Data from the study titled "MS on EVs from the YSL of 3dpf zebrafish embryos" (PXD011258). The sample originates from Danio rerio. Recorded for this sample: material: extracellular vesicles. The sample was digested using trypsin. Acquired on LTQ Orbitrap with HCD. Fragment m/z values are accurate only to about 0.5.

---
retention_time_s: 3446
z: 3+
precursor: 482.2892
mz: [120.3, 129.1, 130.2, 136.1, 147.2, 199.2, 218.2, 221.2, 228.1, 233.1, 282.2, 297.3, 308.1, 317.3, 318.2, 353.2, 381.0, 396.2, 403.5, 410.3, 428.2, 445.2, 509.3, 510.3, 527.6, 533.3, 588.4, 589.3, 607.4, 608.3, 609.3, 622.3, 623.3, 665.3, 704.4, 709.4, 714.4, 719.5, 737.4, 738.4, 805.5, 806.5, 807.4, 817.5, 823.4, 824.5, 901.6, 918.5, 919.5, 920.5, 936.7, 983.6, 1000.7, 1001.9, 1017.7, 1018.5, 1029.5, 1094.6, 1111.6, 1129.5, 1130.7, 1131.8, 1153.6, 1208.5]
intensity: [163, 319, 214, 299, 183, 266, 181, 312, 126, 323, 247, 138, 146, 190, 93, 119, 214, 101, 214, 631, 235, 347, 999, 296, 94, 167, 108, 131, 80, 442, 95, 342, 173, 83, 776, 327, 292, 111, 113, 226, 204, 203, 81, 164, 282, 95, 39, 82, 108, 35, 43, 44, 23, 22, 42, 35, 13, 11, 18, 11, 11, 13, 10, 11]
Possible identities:
  KPAIVLNTYQVAK	almost certain
Modified residues: none
Monoisotopic mass: 1443.8449 Da
Error: +0.6 ppm
From protein: Cytochrome P450 2AA9 (cyp2aa9, A0PGL8)
Species: Danio rerio
Neutral mass: 1443.846 Da
Stretches of unproven order: K1-A3
Fragment ions:
509.3 b5+
410.3 b4+
608.3 y5+
445.2 y4+
622.3 b6+
709.4 y6+
129.1 y1-H2O+
136.1 Imm-Y
510.3 b5+ M+1
823.4 y7+
428.2 y4-NH3+
317.3 y3+
147.2 y1+
218.2 y2+
623.3 b6+ M+1
297.3 b3+
719.5 b7-NH3+
919.5 y8-NH3+
824.5 y7+ M+1
609.3 y5+ M+1
918.5 y8-H2O+
983.6 b9-NH3+
936.7 y8+
1017.7 y9-H2O+
920.5 y8-NH3+ M+1
1000.7 b9+